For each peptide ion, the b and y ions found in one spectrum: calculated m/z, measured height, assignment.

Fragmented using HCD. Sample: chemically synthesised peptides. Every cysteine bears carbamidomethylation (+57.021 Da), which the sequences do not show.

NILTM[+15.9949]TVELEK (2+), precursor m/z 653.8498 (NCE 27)
{147.1128, 11} [y1]
{228.1343, 81} [b2]
{276.1554, 5} [y2]
{341.2183, 26} [b3]
{389.2395, 7} [y3]
{442.2660, 5} [b4]
{483.7443, 8} [y8++]
{518.2820, 10} [y4]
{540.2863, 23} [y9++]
{596.8283, 5} [y10++]
{617.3505, 9} [y5]
{718.3981, 17} [y6]
{865.4335, 25} [y7]
{966.4812, 82} [y8]
{1079.5653, 100} [y9]

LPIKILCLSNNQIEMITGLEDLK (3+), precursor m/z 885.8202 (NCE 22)
{147.1128, 12} [y1]
{260.1969, 13} [y2]
{324.2282, 7} [b3]
{375.2238, 15} [y3]
{504.2664, 28} [y4]
{565.4072, 9} [b5]
{617.3505, 10} [y5]
{633.8655, 11} [b11++]
{674.3719, 59} [y6]
{678.4913, 21} [b6]
{697.8948, 96} [b12++]
{752.3898, 9} [y13++]
{754.4369, 100} [b13++]
{775.4196, 76} [y7]
{852.9273, 12} [y15++]
{884.4785, 48} [b15++]
{888.5037, 94} [y8]
{909.4693, 12} [y16++]
{941.0204, 19} [b16++]
{951.6060, 16} [b8]
{989.4846, 20} [y17++]
{991.5443, 26} [b17++]
{1019.5442, 42} [y9]
{1076.5970, 49} [b19++]
{1148.5868, 94} [y10]
{1198.6318, 12} [b21++]
{1261.6708, 39} [y11]
{1389.7294, 8} [y12]

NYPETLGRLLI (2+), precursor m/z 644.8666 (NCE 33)
{132.1019, 3} [y1]
{245.1860, 2} [y2]
{278.1135, 7} [b2]
{375.1663, 3} [b3]
{506.3135, 29} [y9++]
{514.3712, 1} [y4]
{571.3926, 18} [y5]
{579.3193, 1} [b10++]
{587.8452, 2} [y10++]
{684.4767, 13} [y6]
{785.5244, 40} [y7]
{914.5670, 24} [y8]
{931.4632, 1} [b8]
{1011.6197, 100} [y9]
{1044.5472, 2} [b9]
{1157.6313, 1} [b10]